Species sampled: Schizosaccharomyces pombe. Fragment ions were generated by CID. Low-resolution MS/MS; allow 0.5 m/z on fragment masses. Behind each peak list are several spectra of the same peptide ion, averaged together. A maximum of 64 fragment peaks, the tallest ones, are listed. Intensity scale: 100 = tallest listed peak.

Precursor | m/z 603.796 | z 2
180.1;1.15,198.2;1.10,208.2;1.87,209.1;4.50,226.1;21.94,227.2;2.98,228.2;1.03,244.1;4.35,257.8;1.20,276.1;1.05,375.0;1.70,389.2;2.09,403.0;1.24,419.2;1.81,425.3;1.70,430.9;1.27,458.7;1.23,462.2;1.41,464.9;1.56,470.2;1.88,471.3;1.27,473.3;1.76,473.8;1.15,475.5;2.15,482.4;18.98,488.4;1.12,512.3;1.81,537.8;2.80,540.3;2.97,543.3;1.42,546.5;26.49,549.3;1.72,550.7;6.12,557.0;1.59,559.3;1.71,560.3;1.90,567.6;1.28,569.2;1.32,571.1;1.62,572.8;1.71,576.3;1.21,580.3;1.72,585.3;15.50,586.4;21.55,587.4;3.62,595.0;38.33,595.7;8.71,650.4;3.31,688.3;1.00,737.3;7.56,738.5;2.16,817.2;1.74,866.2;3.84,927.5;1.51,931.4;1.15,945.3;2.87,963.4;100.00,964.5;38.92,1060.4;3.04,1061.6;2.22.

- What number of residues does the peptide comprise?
  Residues: 11.

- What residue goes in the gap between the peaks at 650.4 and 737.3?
  The two peaks differ by 86.9; this matches serine (S), residue mass 87.0.

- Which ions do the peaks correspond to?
  y6	650.4
y7	737.3
y9	963.4
y9++	482.4
y10++	546.5
b2	244.1
b10	1060.4
y9-H2O	945.3
b2-H2O	226.1
b5-NH3	540.3
precursor-H2O++	595.0
precursor-NH3++	595.7
y9 M+1	964.5
b10 M+1	1061.6

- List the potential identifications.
  DKPESTSSVEK
Certainty: confident

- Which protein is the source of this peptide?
  Protein pxr1 (pxr1, Q9URX9), residues 234 to 244.

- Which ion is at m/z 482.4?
  m/z: 482.4 | Ion: y9++ | Description: the last 9 residues (PESTSSVEK), charge 2+

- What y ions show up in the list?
  y6, y7, y9 and y10.